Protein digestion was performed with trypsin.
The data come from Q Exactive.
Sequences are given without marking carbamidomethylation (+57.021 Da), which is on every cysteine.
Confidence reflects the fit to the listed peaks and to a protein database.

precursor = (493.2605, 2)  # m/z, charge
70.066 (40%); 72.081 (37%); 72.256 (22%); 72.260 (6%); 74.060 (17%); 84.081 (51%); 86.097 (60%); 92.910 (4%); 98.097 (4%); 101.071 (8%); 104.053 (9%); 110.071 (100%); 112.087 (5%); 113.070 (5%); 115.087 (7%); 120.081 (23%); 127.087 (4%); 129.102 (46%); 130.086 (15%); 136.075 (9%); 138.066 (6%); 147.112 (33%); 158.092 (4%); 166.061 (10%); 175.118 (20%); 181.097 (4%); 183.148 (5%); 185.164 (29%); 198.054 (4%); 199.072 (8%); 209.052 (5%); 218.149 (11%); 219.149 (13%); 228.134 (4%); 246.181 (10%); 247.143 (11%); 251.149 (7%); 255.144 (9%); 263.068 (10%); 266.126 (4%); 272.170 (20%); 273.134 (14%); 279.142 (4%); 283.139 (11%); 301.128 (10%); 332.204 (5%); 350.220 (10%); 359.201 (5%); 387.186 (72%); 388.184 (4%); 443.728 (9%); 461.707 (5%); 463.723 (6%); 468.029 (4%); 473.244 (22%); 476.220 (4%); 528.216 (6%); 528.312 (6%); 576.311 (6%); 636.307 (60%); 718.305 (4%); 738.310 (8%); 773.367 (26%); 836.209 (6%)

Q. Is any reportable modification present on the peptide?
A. None to report.

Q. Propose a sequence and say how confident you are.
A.
  VIHYNSPR 0.99

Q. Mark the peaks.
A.
70.07	imm. P
72.08	imm. V
86.10	imm. L/I
110.07	imm. H
112.09	imm. R-17
136.08	imm. Y
158.09	y(1)-17
175.12	y(1)
185.16	a(2)
251.15	internal IH
255.14	y(2)-17
272.17	y(2)
273.13	internal HY-28
301.13	internal HY
332.20	b(3)-18
350.22	b(3)
359.20	y(3)
387.19	y(6)^2
443.73	y(7)^2
473.24	y(4)
636.31	y(5)
773.37	y(6)

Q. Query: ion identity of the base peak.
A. m/z 110.071 is assigned as imm. H, that is, the immonium ion of histidine.

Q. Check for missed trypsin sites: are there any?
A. No site was missed.

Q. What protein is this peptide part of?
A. Sigma-54 dependent transcriptional regulator (atoC, A0A0K2GEN3), residues 184 to 191.